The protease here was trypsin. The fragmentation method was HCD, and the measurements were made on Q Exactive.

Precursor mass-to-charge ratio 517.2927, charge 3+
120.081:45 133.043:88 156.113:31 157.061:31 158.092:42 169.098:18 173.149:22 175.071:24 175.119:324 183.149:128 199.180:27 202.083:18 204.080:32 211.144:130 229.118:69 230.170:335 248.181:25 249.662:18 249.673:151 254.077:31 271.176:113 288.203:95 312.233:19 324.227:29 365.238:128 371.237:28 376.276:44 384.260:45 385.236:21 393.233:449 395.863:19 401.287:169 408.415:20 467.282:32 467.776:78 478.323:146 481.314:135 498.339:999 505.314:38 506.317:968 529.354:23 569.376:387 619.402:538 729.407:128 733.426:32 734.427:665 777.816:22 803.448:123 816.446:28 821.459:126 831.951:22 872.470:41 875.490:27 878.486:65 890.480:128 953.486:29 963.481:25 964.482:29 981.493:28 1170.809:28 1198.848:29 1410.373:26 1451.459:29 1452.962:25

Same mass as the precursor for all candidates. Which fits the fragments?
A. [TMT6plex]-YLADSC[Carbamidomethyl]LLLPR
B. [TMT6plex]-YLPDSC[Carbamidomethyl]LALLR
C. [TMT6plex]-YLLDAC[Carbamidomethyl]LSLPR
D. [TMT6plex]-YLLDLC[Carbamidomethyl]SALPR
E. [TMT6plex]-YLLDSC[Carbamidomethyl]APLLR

Choose E, [TMT6plex]-YLLDSC[Carbamidomethyl]APLLR.

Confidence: 0.99
Explained peaks: 498.339 = y4 | 506.317 = b2 | 734.427 = b4 | 619.402 = b3 | 393.233 = b1 | 569.376 = y5 | 230.170 = intact tag | 175.119 = y1 | 401.287 = y3 | 249.673 = y4(2+) | 478.323 = a2 | 481.314 = y4-NH3 | 211.144 = int. PL | 183.149 = int. PL-CO | 365.238 = a1 | 729.407 = y6 | 821.459 = b5 | 803.448 = b5-H2O | 271.176 = y2-NH3 | 288.203 = y2 | 133.043 = imm. C(cam) | 229.118 = int. LD | 384.260 = y3-NH3 | 158.092 = y1-NH3 | 964.482 = b6-H2O isotope | 324.227 = int. PLL | 816.446 = y7 | 981.493 = b6 | 963.481 = b6-H2O | 169.098 = int. AP